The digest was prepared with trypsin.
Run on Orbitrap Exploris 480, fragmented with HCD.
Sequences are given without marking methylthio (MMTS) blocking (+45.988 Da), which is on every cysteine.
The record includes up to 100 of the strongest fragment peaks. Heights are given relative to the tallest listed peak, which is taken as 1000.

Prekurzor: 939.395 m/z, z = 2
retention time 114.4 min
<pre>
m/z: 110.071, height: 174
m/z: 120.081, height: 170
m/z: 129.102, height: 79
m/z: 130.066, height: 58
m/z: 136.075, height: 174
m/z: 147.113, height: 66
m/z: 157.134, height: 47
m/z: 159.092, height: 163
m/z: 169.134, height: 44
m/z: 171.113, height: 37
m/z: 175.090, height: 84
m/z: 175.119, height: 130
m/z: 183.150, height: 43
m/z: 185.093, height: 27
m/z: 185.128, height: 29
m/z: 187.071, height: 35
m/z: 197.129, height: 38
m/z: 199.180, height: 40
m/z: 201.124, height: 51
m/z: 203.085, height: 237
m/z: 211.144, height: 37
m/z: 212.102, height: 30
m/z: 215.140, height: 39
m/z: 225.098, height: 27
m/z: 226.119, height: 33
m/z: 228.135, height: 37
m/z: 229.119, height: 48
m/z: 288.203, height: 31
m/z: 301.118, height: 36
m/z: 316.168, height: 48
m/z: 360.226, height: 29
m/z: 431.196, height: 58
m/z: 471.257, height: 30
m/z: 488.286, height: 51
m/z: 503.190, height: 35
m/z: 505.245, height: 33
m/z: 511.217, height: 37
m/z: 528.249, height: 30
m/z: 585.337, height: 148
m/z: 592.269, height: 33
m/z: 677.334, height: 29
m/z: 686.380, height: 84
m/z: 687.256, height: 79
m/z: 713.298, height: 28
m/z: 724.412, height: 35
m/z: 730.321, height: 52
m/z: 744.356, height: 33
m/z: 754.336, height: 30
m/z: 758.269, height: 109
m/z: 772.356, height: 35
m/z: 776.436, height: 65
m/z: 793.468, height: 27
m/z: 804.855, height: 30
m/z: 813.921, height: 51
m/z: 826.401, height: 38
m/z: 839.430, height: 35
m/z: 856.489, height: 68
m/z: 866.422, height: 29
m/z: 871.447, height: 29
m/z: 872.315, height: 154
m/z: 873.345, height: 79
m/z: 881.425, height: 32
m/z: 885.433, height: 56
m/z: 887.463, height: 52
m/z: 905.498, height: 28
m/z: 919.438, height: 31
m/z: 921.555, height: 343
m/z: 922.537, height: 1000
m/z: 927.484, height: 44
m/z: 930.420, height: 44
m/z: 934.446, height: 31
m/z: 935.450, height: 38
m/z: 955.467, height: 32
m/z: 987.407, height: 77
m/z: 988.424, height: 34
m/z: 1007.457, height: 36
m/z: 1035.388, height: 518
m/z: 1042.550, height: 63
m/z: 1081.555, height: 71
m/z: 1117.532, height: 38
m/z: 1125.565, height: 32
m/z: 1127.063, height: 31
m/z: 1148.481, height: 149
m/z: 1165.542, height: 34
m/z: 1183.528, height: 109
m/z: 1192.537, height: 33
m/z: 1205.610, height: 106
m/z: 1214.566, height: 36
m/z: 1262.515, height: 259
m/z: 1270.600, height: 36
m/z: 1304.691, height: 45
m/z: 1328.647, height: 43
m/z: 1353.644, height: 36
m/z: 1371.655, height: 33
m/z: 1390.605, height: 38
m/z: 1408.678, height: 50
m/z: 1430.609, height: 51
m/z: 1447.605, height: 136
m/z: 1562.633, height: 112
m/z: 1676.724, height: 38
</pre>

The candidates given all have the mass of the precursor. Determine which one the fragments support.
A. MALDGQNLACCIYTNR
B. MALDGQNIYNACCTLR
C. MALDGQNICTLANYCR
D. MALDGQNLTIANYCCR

Candidate B.

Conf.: near certain
Assigned peaks:
ion	m/z
imm. Y	136.075
a2	175.090
y1	175.119
b2	203.085
y2	288.203
b3	316.168
b4	431.196
y5	687.256
b7-NH3	713.298
b7	730.321
y6	758.269
y7	872.315
y8	1035.388
y9	1148.481
y10	1262.515
y12	1447.605
y13	1562.633